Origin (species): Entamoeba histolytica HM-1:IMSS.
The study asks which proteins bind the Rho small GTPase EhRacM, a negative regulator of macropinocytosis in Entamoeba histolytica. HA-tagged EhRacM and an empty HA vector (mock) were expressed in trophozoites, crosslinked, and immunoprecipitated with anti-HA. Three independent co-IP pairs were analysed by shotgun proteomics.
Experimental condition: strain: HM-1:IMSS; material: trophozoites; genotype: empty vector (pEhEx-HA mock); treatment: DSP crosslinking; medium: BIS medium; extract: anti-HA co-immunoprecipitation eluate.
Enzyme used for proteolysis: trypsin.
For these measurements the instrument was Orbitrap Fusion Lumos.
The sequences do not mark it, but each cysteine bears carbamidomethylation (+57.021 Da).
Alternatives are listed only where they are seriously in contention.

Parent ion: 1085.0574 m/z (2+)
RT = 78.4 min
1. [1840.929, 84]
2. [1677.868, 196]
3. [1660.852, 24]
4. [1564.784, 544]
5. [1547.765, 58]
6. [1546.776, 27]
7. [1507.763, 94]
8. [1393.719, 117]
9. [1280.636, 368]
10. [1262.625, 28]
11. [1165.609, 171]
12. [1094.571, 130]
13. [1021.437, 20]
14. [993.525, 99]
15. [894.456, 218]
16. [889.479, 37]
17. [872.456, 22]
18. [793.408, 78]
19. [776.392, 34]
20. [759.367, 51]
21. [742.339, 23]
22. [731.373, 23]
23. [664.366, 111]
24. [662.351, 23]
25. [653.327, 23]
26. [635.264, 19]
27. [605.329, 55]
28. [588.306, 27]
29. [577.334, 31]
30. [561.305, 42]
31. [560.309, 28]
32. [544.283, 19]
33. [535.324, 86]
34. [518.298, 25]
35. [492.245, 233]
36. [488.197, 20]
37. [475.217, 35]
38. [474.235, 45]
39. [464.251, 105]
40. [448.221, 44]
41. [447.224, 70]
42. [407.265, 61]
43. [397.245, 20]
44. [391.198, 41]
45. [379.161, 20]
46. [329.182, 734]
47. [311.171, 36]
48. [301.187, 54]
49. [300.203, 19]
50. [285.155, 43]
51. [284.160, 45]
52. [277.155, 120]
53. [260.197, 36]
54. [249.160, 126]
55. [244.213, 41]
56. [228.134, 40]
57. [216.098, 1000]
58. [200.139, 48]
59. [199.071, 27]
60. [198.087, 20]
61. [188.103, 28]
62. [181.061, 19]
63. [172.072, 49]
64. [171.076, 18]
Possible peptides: {"TNIYIGNIDATVTEEQFLK": "99%"}
Modified residues: none; Precursor error: +0.1 ppm; Intensity explained: 93%; Bond coverage: 16 of 18; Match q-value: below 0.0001; Species: Entamoeba histolytica; Order not shown by the fragments: T1-N2, L18-K19
Fragment matches: 172.072: GN internal; 188.103: a2; 198.087: b2-H2O; 199.071: b2-NH3; 200.139: NI-CO internal; 216.098: b2; 228.134: NI internal; 249.160: IY-CO internal; 260.197: y2; 277.155: IY internal; 285.155: IGN internal; 301.187: a3; 311.171: b3-H2O; 329.182: b3; 391.198: NIY internal; 407.265: y3; 448.221: YIGN internal; 464.251: a4; 474.235: b4-H2O; 475.217: b4-NH3; 488.197: TEEQ internal; 492.245: b4; 518.298: y4-NH3; 535.324: y4; 577.334: a5; 588.306: b5-NH3; 605.329: b5; 662.351: b6; 664.366: y5; 759.367: b7-NH3; 776.392: b7; 793.408: y6; 872.456: b8-NH3; 889.479: b8; 894.456: y7; 993.525: y8; 1094.571: y9; 1165.609: y10; 1262.625: y11-H2O; 1280.636: y11; 1393.719: y12; 1507.763: y13; 1546.776: y14-H2O; 1547.765: y14-NH3; 1564.784: y14; 1660.852: y15-NH3; 1677.868: y15; 1840.929: y16